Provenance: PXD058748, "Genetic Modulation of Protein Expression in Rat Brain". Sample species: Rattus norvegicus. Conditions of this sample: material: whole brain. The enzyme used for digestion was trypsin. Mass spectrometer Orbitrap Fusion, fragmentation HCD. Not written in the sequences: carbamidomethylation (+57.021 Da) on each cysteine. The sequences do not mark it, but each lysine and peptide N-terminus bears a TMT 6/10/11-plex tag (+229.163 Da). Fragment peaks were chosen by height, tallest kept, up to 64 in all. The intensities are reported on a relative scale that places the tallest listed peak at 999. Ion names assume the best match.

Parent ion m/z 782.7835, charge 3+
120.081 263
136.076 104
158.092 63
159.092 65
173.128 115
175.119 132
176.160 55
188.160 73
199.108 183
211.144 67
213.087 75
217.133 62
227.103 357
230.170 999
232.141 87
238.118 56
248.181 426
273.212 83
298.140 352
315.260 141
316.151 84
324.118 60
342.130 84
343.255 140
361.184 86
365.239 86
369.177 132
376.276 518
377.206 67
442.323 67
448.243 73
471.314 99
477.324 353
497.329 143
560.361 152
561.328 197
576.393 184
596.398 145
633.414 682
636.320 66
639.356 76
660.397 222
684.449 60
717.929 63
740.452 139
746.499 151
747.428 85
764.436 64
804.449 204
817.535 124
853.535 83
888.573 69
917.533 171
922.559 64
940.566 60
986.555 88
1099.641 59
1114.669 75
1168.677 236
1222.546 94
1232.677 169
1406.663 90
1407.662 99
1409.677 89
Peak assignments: 230.170 intact tag; 298.140 internal PEA; 316.151 internal SLD; 324.118 internal DPE-H2O; 342.130 internal DPE; 365.239 y5-NH3++; 369.177 internal PEAA; 376.276 y1; 377.206 b1; 448.243 b2; 477.324 y2; 497.329 b3-CH4SO; 561.328 b3; 576.393 y3; 596.398 b4-CH4SO; 633.414 y4; 660.397 b4; 740.452 b6-CH4SO; 746.499 y5; 747.428 b5; 804.449 b6; 817.535 y6; 853.535 b7-CH4SO; 888.573 y7; 917.533 b7; 940.566 b8-CH4SO; 986.555 b8-H2O; 1099.641 b9-H2O; 1114.669 y9; 1168.677 b10-CH4SO; 1232.677 b10
Possible sequences: {"M[Oxidation]ALVSGISLDPEAAIGVTK": "99%"}
Mods: oxidation on M1; Calculated monoisotopic mass: 2345.3282 Da; Share of listed intensity explained: 62%; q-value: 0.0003; From protein: Syntaxin 16 (Stx16, D3Z9R7); Position in protein: 54-72; Protein's organism: Rattus norvegicus